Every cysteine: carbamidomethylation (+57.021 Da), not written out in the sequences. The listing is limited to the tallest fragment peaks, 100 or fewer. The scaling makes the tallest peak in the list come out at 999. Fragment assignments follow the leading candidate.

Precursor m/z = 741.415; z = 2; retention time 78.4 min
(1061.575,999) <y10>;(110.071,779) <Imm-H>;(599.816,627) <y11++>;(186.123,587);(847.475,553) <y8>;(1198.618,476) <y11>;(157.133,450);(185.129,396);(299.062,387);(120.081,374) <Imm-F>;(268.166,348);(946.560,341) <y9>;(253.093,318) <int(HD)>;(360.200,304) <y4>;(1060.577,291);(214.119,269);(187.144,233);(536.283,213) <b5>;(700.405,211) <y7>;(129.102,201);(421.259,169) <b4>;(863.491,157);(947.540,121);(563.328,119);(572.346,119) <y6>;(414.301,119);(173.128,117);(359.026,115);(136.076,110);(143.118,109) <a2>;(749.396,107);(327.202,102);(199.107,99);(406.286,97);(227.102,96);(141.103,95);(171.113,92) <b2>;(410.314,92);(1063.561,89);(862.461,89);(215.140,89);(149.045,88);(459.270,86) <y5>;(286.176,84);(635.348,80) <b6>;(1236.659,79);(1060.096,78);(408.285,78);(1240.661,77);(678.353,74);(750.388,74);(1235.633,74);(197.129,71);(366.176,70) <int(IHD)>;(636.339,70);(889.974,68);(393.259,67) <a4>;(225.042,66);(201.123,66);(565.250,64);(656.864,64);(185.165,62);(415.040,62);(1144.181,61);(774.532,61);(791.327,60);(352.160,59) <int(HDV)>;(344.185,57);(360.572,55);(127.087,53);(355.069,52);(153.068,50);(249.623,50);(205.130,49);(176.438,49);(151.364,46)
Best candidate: GLIHDVFQLVGAGR, 0.99
Modifications: none; Chemical formula: C67H108N20O18; Explained intensity: 47%; Bond coverage: 9 of 13; Species: Homo sapiens; Measured neutral mass: 1480.815 Da; Residues the ladder does not order: G1-L2, G11-R14

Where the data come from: Species sampled: Homo sapiens. The sample: extract: diGly (K-epsilon-GG) ubiquitin remnant enrichment; method: triplex SILAC (light/medium/heavy), basic reversed-phase fractionation, Q Exactive; silac mix: light lenalidomide 1 uM, medium lenalidomide 0.1 uM, heavy DMSO; fraction: 2. Fragmentation used: HCD.